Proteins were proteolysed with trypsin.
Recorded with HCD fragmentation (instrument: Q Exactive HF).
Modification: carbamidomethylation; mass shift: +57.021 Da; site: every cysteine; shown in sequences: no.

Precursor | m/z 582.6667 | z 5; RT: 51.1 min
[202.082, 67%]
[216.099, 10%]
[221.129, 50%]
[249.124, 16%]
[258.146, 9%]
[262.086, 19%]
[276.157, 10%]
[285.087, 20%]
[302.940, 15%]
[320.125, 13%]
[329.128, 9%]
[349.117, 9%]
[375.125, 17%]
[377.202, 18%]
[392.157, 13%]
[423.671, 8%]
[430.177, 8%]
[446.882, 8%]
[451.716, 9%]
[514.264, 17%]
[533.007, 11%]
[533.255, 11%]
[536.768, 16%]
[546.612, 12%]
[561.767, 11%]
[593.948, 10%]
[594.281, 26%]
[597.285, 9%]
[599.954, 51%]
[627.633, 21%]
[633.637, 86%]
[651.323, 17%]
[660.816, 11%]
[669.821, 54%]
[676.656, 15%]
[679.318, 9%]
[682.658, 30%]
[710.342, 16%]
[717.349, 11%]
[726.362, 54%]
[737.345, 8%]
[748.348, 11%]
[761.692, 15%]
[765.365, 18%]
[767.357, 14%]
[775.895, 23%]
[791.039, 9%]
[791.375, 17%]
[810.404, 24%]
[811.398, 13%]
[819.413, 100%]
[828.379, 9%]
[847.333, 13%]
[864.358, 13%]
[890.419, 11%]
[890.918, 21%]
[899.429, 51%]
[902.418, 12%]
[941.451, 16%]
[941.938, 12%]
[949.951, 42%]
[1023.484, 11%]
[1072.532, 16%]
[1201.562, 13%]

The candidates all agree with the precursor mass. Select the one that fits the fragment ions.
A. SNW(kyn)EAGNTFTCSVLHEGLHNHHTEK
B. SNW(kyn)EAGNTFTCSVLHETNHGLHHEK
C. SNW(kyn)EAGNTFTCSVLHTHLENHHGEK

Best fit: A

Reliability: 0.90
Marked peaks: 819.413 y(14)++ | 633.637 y(16)+++ | 202.082 b(2)+ | 726.362 y(12)++ | 669.821 y(11)++ | 899.429 y(15)++ | 599.954 y(15)+++ | 949.951 y(16)++ | 682.658 y(17)+++ | 810.404 y(14)-H2O++ | 775.895 y(13)++ | 890.918 y(15)-NH3++ | 262.086 internal TC | 377.202 y(3)+ | 765.365 y(6)+ | 514.264 y(4)+ | 651.323 y(5)+ | 1072.532 y(9)+ | 249.124 y(4)-NH3++ | 536.768 y(9)++ | 392.157 b(3)+ | 320.125 internal W(kyn)E | 1201.562 y(10)+ | 864.358 b(8)+ | 902.418 y(7)+ | 546.612 y(14)+++ | 1023.484 y(17)++ | 660.816 y(11)-H2O++ | 890.419 y(15)-H2O++ | 276.157 y(2)+ | 216.099 internal NT | 349.117 internal TCS | 258.146 y(2)-H2O+ | 451.716 y(7)++ | 446.882 y(11)+++